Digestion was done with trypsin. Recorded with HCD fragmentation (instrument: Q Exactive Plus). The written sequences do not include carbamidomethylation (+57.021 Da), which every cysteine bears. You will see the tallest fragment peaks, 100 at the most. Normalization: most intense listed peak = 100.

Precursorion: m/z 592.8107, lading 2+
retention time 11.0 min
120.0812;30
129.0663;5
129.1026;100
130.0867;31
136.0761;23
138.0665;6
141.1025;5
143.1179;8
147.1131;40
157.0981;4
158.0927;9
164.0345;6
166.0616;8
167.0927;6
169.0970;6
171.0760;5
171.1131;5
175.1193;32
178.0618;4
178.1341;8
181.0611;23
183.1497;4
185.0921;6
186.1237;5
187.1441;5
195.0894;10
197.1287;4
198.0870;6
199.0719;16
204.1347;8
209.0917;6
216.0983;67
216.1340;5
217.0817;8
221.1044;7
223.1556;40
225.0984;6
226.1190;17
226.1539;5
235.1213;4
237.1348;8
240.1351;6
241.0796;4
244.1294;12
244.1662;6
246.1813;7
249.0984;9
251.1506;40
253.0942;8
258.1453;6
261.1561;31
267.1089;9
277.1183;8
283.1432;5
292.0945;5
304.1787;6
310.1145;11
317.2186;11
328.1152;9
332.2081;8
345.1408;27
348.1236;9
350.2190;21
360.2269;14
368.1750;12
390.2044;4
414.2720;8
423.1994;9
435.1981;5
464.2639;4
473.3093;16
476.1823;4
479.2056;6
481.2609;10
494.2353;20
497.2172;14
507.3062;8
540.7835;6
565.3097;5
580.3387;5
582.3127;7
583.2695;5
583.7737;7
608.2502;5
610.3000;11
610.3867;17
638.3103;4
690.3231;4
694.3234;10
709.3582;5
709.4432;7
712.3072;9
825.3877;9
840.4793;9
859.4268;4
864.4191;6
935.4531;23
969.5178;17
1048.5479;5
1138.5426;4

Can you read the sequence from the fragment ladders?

Precursor at m/z 592.8107 and 2+, hence neutral mass 1183.607 Da.

The y ladder begins at 19.018 (water plus a proton) and is read from the C-terminus:
y1 147.1131: +128.0953 = K
y2 261.1561: +114.0430 = N
y3 360.2269: +99.0708 = V
y4 473.3093: +113.0824 = L/I
y6 709.4432: +236.1339 = possibly H + V (order not shown)
y7 840.4793: +131.0361 = M
y8 969.5178: +129.0385 = E
Step from the last y ion to MH+: 215.10 = possibly N + T, or Q + S (order not shown)

b ions in order from the N-terminus, measured from a proton (1.007):
b2 216.0983: +215.0910 = possibly N + T, or Q + S (order not shown)
b3 345.1408: +129.0425 = E
b4 476.1823: +131.0415 = M
b6 712.3072: +236.1249 = possibly H + V (order not shown)
b7 825.3877: +113.0805 = L/I
Delta mass, final b ion to full peptide (MH+ minus water): 341.22 = an open gap

Partial sequence: [gap 215.0910]EM[gap 236.1249]LVNK. Read L as L or I.

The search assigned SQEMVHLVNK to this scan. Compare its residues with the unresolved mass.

SQ weighs 215.091, for the gap of 215.0910.
VH weighs 236.127, for the gap of 236.1249.
The whole peptide comes to 1183.602 Da, against 1183.607 measured.

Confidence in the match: 0.99
Annotation: 129.1026 -> y1-H2O, 130.0867 -> y1-NH3, 147.1131 -> y1, 198.0870 -> b2-H2O, 199.0719 -> b2-NH3, 216.0983 -> b2, 244.1294 -> y2-NH3, 261.1561 -> y2, 328.1152 -> b3-NH3, 345.1408 -> b3, 350.2190 -> int VHL, 360.2269 -> y3, 368.1750 -> int MVH, 464.2639 -> int HLVN, 473.3093 -> y4, 476.1823 -> b4, 481.2609 -> int MVHL, 497.2172 -> int EMVH, 540.7835 -> y9-NH3 2+, 709.4432 -> y6, 712.3072 -> b6, 825.3877 -> b7, 840.4793 -> y7, 969.5178 -> y8